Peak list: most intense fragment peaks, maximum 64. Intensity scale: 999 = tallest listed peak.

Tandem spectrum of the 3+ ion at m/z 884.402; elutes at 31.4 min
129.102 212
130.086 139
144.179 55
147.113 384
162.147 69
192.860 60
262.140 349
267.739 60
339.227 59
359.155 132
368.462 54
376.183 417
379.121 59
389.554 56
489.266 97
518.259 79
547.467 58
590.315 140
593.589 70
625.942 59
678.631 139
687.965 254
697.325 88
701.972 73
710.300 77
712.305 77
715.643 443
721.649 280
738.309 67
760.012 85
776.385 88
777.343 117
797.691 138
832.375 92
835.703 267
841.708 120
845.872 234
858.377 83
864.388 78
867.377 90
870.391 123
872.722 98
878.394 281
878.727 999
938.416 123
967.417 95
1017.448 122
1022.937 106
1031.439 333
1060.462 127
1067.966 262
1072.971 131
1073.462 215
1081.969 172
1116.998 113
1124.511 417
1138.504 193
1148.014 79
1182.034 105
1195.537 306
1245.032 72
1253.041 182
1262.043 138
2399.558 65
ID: MTRQFQSRC[Carbamidomethyl]PTC[Carbamidomethyl]HGQGETINDK
Conf.: confident
Mods: carbamidomethylation on C9 and carbamidomethylation on C12
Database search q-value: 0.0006
Source protein: DnaJ homolog subfamily A member 2-like (LOC113501015, A0A7E5WAV9)
Annotated peaks:
  129.10 y1-H2O
  130.09 y1-NH3
  147.11 y1
  262.14 y2
  359.16 y3-NH3
  376.18 y3
  489.27 y4
  518.26 b8^2
  590.32 y5
  697.33 b11^2
  776.39 y7
  777.34 b12^2
  845.87 b13^2
  878.39 parent-H2O^3
  878.73 parent-NH3^3
  938.42 b15^2
  1022.94 b17-NH3^2
  1031.44 b17^2
  1067.97 y18^2
  1072.97 b18-H2O^2
  1073.46 b18-NH3^2
  1081.97 b18^2
  1138.50 b19^2
  1195.54 b9
  1253.04 b21^2

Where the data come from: Organism of origin: Trichoplusia ni. Sample details: strain: High Five cells; material: purified recombinant human UBR4/KCMF1/CALM1 complex with copurified insect proteins; extract: HisTrap affinity and size-exclusion purification. Proteolysis was carried out with Asp-N. Acquired on Orbitrap Exploris 480 with HCD.